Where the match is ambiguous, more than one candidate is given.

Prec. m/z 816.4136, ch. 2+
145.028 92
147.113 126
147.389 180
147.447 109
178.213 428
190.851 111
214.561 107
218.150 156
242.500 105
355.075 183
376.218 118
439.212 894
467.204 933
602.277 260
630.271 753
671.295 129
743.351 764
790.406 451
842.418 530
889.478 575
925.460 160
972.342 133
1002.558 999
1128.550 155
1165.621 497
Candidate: (pyro)-QFAHYLVTGQQSAAK [0.99]
Molecular formula: C74H110N20O22 | Monoisotopic mass: 1630.8104 Da | Protein: GPI ethanolamine phosphate transferase 2 isoform X1 (LOC113494691, A0A7E5VKR7) | Location: 396-410 | Species: Trichoplusia ni | Precursor neutral mass: 1630.813 Da
Peak labels: 147.113 is y(1) +K; 218.150 is y(2) +A; 376.218 is y(4) +SA; 790.406 is y(8); 889.478 is y(9) +V; 1002.558 is y(10) +L; 1165.621 is y(11) +Y; 467.204 is b(4); 630.271 is b(5) +Y; 743.351 is b(6) +L; 842.418 is b(7) +V; 1128.550 is b(10) +TGQ; 925.460 is b(8)-H2O; 439.212 is a(4); 602.277 is a(5)

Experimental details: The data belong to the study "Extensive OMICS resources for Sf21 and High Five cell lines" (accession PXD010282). Species in the dataset: Spodoptera frugiperda and Trichoplusia ni. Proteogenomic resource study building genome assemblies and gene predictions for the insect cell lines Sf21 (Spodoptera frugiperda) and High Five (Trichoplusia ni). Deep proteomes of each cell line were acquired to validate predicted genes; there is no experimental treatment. The sample: strain: High Five; material: cells; extract: tryptic peptides, high pH reversed-phase prefractionated; method: MaxQuant Andromeda peak list, HCD FTMS. Digestion of the proteins employed trypsin. Fragments with a clear isotope pattern were recalculated as singly charged ions.